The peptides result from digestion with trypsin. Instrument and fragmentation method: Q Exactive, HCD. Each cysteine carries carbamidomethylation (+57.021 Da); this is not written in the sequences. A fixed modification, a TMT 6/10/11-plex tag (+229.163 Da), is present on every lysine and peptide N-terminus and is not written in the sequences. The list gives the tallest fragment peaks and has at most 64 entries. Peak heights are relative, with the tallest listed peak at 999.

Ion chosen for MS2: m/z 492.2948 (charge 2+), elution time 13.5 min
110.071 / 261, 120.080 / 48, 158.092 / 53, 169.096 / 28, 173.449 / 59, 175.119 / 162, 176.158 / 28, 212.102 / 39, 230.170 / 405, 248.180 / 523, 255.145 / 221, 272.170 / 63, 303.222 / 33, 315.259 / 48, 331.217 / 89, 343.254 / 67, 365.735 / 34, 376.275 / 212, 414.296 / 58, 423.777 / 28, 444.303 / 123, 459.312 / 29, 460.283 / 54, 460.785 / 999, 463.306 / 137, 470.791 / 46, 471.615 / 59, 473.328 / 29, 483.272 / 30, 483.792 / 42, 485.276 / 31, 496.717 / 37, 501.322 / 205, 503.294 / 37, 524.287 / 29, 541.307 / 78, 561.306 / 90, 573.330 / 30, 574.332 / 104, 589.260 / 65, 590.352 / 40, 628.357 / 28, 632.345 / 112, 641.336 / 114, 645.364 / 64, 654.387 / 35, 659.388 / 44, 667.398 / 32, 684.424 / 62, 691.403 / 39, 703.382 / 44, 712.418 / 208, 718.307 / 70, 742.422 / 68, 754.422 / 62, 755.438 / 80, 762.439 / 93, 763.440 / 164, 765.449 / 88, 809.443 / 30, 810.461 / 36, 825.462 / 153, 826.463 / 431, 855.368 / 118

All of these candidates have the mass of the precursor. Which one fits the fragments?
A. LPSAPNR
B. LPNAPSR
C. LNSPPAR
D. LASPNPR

LASPNPR, listed as D.

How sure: 0.95
Fragment matches: y1-NH3 158.09 | y1 175.12 | intact tag 230.17 | y2-NH3 255.15 | y2 272.17 | a1 315.26 | b1 343.25 | b2 414.30 | a3 473.33 | b3 501.32 | y6 641.34 | a5 684.42 | b5 712.42